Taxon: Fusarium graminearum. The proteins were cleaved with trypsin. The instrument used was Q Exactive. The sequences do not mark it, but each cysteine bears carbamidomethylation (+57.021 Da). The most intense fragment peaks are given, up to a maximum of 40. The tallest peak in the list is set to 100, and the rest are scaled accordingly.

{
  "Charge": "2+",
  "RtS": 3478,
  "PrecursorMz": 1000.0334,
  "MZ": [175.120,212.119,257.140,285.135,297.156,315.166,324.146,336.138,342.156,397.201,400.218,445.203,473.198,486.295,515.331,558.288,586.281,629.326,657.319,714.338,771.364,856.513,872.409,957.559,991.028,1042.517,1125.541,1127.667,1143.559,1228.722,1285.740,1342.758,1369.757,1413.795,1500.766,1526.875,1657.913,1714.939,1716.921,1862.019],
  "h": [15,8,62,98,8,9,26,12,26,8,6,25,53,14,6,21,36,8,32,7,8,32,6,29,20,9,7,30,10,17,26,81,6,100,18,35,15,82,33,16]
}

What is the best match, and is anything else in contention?
1. HFGMIAGGTGITPMLQVIR (very high, 99%)

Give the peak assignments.
y1 (175.120) | y4 (515.331) | y7 (856.513) | y8 (957.559) | y10 (1127.667) | y11 (1228.722) | y12 (1285.740) | y13 (1342.758) | y14 (1413.795) | y15 (1526.875) | y16 (1657.913) | y17 (1714.939) | y18 (1862.019) | b2 (285.135) | b3 (342.156) | b4 (473.198) | b5 (586.281) | b6 (657.319) | b7 (714.338) | b8 (771.364) | b9 (872.409) | b11 (1042.517) | b12 (1143.559) | b3-H2O (324.146) | b12-H2O (1125.541) | a2 (257.140) | a4 (445.203) | a5 (558.288) | a6 (629.326) | parent-H2O 2+ (991.028) | internal FGM (336.138)

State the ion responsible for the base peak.
It is y14 at m/z 1413.795: the last 14 residues (AGGTGITPMLQVIR), charge 1+.

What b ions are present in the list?
b2, b3, b4, b5, b6, b7, b8, b9, b11 and b12.

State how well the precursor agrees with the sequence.
The expected m/z is 1000.0344, making the error -1.0 ppm.

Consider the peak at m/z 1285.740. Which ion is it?
What appears at m/z 1285.740 is y12, namely the last 12 residues (GTGITPMLQVIR), charge 1+.